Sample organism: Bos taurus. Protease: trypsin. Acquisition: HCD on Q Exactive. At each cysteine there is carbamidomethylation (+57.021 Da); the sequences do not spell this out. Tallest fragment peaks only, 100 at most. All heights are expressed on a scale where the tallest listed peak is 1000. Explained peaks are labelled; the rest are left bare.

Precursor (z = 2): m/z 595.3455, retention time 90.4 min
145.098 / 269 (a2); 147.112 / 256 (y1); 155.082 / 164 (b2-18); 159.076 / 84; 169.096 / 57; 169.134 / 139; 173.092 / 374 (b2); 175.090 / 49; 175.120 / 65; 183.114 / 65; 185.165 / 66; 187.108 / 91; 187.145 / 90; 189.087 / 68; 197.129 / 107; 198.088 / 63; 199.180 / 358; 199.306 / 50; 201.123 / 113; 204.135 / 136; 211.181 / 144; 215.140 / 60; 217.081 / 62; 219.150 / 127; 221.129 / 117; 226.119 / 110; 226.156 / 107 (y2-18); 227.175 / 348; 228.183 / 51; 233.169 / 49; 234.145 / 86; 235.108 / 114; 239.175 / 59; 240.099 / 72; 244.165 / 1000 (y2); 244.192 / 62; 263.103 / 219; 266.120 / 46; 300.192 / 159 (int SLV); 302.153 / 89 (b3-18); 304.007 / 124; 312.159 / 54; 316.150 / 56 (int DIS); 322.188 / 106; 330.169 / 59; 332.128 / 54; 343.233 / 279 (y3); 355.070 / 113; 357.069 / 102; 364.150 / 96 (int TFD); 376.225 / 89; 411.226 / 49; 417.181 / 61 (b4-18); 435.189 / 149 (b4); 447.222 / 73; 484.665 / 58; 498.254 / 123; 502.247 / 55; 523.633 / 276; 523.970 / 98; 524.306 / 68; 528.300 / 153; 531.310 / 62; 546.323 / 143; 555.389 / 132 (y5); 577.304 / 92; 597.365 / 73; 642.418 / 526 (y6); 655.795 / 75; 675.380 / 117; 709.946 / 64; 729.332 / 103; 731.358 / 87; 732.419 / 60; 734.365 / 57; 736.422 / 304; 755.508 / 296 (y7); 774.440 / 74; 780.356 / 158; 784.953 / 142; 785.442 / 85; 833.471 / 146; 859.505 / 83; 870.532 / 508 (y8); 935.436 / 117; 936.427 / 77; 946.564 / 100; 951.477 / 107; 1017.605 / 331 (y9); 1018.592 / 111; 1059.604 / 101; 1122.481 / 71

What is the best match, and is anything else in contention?
ATFDISLVVPK (confidence 99%)

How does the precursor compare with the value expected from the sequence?
Computed m/z 595.3450, giving +0.9 ppm error.